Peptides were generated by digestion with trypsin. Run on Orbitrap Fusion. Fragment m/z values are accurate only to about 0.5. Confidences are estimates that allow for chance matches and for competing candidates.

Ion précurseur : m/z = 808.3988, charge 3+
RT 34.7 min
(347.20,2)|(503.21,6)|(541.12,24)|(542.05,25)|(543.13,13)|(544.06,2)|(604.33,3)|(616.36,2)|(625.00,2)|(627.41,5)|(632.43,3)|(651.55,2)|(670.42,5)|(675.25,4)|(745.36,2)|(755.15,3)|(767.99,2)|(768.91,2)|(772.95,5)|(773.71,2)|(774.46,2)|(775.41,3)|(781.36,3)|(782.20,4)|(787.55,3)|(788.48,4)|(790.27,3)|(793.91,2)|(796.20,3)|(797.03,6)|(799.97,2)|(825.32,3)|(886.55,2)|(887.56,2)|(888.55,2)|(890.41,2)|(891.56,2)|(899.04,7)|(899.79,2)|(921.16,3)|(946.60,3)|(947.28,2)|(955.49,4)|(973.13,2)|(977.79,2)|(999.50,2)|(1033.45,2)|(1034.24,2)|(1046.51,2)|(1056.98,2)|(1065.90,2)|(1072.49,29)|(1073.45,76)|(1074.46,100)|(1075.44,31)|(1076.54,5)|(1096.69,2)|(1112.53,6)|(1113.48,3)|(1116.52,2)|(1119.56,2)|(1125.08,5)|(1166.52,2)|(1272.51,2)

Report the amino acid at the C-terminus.
Arginine (R)

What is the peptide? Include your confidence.
AAEEIIFNSVTSGASNDIEQATR (0.99)

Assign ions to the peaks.
y5 604.33
b6 627.41
y17++ 899.04
y18++ 955.49
y9 1033.45
b10 or b21++ 1074.46
b22++ 1125.08

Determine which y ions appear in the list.
y5, y9, y17 and y18.